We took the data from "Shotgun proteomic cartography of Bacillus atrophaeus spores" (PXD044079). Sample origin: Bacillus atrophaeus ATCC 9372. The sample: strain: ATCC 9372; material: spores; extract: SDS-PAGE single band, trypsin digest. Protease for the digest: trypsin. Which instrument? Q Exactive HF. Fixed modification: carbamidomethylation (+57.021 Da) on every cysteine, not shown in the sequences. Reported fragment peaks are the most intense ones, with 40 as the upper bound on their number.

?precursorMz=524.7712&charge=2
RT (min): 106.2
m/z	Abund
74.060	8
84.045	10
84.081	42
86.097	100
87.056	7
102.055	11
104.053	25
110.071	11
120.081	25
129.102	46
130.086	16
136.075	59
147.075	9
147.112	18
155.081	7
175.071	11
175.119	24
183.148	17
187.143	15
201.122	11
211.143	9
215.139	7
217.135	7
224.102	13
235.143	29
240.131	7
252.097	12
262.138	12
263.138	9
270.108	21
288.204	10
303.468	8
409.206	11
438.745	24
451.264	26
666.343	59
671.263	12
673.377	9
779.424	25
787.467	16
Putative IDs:
1. DGPLGSLFDK (near certain)
Modified residues: none | Chemical formula: C47H73N11O16 | Calculated mass: 1047.5237 Da | Precursor mass error: +4.0 ppm | Bonds covered: 6 of 9 | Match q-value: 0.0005 | Protein: Stage V sporulation protein AD (BATR1942_09985, A0ABM5LYG5) | Location: 30-39 | Species: Bacillus atrophaeus | Measured neutral mass: 1047.528 Da
Assigned peaks: y1 +K (147.112), y2 +D (262.138), y3 +F (409.206), y6 +GSL (666.343), y7 +L (779.424), y8²⁺ +P (438.745), b3 +DGP (270.108), y1-H2O (129.102), y1-NH3 (130.086), b3-H2O (252.097), internal GP (155.081), internal PL-CO (183.148), internal SL (201.122), internal PL (211.143), K-NH3 immonium (84.081), L/I immonium (86.097), F immonium (120.081)